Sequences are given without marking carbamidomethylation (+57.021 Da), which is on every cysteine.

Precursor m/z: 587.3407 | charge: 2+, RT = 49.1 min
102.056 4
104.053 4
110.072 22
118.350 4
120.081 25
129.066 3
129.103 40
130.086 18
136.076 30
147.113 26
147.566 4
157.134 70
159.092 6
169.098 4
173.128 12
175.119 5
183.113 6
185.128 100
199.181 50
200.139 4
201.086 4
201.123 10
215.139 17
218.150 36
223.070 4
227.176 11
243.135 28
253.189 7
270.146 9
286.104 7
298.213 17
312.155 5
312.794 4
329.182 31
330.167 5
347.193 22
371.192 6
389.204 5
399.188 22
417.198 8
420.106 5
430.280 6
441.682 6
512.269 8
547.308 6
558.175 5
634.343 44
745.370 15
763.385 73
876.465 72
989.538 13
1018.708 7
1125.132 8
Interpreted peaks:
ion	m/z
b2	185.128
y7	763.385
y8	876.465
a2	157.134
internal-IL-CO	199.181
y6	634.343
y1-H2O	129.103
y2	218.150
y3-H2O	329.182
internal-LE	243.135
y1	147.113
y3	347.193
y1-NH3	130.086
internal-LE-CO	215.139
b3	298.213
y7-H2O	745.370
internal-IL	227.176
y2-NH3	201.123
internal-LESS	417.198
y5	547.308
y3-NH3	330.167
imm. E	102.056
y2-H2O	200.139
internal-EA	201.086
Proposed sequence: LAILESSIEAK [0.99]
Modifications: none | Precursor error: +1.4 ppm | Stretches of unproven order: L1-A2, S7-I8

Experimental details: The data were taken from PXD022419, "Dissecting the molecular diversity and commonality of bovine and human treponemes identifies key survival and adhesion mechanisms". Sample details: material: cell pellet. Protein cleavage by trypsin. Analysis was carried out on Q Exactive.